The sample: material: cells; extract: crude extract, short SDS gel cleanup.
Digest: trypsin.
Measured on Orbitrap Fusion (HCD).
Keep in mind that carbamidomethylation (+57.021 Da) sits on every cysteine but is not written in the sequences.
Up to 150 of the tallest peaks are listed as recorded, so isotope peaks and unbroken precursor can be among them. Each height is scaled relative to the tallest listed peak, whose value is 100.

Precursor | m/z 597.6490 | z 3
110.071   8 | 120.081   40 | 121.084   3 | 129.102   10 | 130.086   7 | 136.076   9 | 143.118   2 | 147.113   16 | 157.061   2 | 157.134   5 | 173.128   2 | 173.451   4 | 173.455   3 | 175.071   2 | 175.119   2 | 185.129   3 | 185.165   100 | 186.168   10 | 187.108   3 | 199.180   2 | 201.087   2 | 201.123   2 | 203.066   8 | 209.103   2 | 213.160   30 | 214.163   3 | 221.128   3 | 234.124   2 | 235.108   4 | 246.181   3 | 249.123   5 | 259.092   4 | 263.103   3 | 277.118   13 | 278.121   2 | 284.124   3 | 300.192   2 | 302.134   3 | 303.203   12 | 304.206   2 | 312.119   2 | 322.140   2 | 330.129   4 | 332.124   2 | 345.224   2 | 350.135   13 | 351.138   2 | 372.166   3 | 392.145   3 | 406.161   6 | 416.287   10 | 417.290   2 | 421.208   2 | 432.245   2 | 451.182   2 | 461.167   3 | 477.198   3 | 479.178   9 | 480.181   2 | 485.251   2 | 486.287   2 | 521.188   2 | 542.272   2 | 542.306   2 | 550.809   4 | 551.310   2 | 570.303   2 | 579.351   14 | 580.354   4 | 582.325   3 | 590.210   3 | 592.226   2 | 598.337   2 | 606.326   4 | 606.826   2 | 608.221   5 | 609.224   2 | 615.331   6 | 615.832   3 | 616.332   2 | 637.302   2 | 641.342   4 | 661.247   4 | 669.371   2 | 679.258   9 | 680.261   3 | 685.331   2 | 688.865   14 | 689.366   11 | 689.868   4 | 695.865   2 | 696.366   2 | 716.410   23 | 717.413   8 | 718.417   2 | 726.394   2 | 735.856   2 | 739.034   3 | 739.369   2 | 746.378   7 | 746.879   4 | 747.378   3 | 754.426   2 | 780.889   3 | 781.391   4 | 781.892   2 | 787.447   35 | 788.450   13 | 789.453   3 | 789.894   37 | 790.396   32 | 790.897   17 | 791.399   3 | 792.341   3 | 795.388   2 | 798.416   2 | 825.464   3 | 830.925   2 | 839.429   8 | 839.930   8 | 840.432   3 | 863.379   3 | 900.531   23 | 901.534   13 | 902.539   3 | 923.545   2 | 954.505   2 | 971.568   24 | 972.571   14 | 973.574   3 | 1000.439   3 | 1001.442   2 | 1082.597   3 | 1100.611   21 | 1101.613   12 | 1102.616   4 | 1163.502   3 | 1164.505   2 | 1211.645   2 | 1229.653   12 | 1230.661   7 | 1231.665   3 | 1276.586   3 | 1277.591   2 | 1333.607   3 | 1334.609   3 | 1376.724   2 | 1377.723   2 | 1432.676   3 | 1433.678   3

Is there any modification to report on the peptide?
No, nothing to report.

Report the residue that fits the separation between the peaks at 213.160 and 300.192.
The two peaks differ by 87.032; this matches serine (S), residue mass 87.032.

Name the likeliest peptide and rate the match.
IVSDFEEALAHYLGVK - firm, 99%

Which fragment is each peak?
ion	m/z
y1	147.113
y2	246.181
y3	303.203
y4	416.287
y5	579.351
y6	716.410
y7	787.447
y8	900.531
y9	971.568
y9++	486.287
y10	1100.611
y10++	550.809
y11	1229.653
y11++	615.331
y12	1376.724
y12++	688.865
y13++	746.378
y14++	789.894
y15++	839.429
b2	213.160
b3	300.192
y1-H2O	129.102
y1-NH3	130.086
y10-H2O	1082.597
y11-H2O	1211.645
y11-H2O++	606.326
y14-H2O++	780.889
a2	185.165
int(AL-CO)	157.134
int(SD-CO)	175.071
int(AL)	185.129
int(VS)	187.108
int(EA)	201.087
int(SD)	203.066
int(AH)	209.103
int(DF-CO)	235.108
int(FE-CO)	249.123
int(EE)	259.092
int(DF)	263.103
int(FE)	277.118
int(VSD-H2O)	284.124
int(VSD)	302.134
int(EEA-H2O)	312.119
int(EEA)	330.129
int(SDF-H2O)	332.124
int(SDF)	350.135
int(AHY)	372.166
int(DFE)	392.145
int(FEE)	406.161
int(FEEA)	477.198
int(SDFE)	479.178
int(LAHY)	485.251
int(DFEE)	521.188
immonium H	110.071
immonium F	120.081
immonium Y	136.076
immonium F isotope	121.084
a2 isotope	186.168
b2 isotope	214.163
int(FE) isotope	278.121
y3 isotope	304.206
int(SDF) isotope	351.138
y4 isotope	417.290
int(SDFE) isotope	480.181
y10++ isotope	551.310
y5 isotope	580.354
y11-H2O++ isotope	606.826
y11++ isotope	615.832
y11++ 2nd isotope	616.332
y12++ isotope	689.366
y12++ 2nd isotope	689.868
y6 isotope	717.413
y6 2nd isotope	718.417
y13++ isotope	746.879
y13++ 2nd isotope	747.378
y14-H2O++ isotope	781.391
y14-H2O++ 2nd isotope	781.892
y7 isotope	788.450
y7 2nd isotope	789.453
y14++ isotope	790.396
y14++ 2nd isotope	790.897
y14++ 3rd isotope	791.399
y15++ isotope	839.930
y15++ 2nd isotope	840.432
y8 isotope	901.534
y8 2nd isotope	902.539
y9 isotope	972.571
y9 2nd isotope	973.574
y10 isotope	1101.613
y10 2nd isotope	1102.616
y11 isotope	1230.661
y11 2nd isotope	1231.665
y12 isotope	1377.723

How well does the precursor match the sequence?
The mass error is +0.1 ppm, as the calculated m/z is 597.6490.

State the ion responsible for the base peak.
The identity of the m/z 185.165 peak is a2: the first 2 residues (IV), charge 1+, minus CO.

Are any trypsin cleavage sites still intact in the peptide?
Count: 0.